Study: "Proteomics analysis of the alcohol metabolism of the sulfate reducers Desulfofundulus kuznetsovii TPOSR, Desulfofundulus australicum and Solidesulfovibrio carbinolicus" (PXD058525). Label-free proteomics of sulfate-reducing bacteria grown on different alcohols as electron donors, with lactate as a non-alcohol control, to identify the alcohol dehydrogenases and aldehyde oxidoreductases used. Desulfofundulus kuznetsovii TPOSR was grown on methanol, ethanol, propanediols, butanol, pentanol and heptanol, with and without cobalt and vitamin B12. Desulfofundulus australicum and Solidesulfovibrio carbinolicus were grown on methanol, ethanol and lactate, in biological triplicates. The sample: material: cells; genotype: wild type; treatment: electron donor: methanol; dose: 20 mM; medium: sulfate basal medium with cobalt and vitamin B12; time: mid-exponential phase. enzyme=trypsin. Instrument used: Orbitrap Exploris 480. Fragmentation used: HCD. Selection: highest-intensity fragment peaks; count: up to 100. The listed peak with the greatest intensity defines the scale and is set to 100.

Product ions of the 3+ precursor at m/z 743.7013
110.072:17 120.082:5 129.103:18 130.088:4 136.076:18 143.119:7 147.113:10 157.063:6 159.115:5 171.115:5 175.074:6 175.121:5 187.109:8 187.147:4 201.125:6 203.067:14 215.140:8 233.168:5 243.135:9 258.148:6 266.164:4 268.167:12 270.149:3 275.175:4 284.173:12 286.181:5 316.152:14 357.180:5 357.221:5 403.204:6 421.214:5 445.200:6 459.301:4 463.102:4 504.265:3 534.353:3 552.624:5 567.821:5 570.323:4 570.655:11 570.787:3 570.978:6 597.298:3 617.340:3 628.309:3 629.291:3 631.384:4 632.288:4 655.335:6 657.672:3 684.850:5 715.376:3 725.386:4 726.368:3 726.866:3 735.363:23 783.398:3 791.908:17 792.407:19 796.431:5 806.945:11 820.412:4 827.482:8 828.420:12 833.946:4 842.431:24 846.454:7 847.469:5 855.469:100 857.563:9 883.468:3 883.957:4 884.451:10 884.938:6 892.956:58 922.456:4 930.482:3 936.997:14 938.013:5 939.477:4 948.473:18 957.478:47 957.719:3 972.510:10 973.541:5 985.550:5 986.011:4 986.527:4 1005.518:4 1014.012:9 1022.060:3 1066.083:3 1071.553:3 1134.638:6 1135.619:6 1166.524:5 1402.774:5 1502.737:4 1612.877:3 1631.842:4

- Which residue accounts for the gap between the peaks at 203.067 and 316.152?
  Gap: 113.085 | Match: leucine or isoleucine (L/I) | Residue mass: 113.084

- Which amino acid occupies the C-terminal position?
  That is lysine (K).

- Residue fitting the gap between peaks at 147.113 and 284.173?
  gap=137.060; residue=histidine (H); residue mass=137.059

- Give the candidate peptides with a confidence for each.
  #1 SDIETTLTIDREAEGWQHK (confidence 99%)

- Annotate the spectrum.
  y15++ (892.956); y16++ (957.478); y14++ (842.431); y12++ (735.363); y13++ 13C (792.407); y1-H2O (129.103); y16-H2O++ (948.473); imm(H) (110.072); y13++ (791.908); b2 (203.067); b3 (316.152); y2 (284.173); y1 (147.113); y17++ (1014.012); y5 (655.335); b4 (445.200); a2 (175.074); y1-NH3 (130.088); y15-H2O++ (883.957); y2-H2O (266.164); y13-NH3++ (783.398); y9++ (570.787)
Probable co-eluting peptide: VSVAYPPLSSDKGTPLLSQNR (3+, m/z 743.74): y1 (175.121); b2 (187.109); y5 (617.340); y7 (827.482); y9 (985.550); b16 (1612.877)